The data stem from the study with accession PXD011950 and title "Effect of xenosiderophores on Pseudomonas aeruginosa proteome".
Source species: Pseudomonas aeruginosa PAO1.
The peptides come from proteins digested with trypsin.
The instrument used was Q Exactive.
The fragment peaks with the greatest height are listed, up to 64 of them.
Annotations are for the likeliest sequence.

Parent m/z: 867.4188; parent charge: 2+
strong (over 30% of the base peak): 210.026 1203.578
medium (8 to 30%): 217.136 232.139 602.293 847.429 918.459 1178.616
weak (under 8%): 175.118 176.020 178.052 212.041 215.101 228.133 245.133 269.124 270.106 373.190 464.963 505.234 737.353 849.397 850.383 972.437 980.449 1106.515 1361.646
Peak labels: {"y1": 175.118, "a2": 217.136, "y2": 232.139, "b2": 245.133, "b3": 373.190, "y5": 505.234, "y13^2+": 602.293, "y9": 847.429, "y10": 918.459, "y12": 1106.515, "y13": 1203.578, "y15": 1361.646}
Top candidate: MLQGTPGMAGATITGDGR
Match confidence: 99%
Competing matches: none
Modified residues: none
Chemical formula: C70H120N22O25S2
Theoretical neutral mass: 1732.8236 Da
Backbone bonds with an ion: 9 of 17
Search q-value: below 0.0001
Protein match: Chemotaxis protein CheA (PA1458, G3XCT6)
Residues: 718-735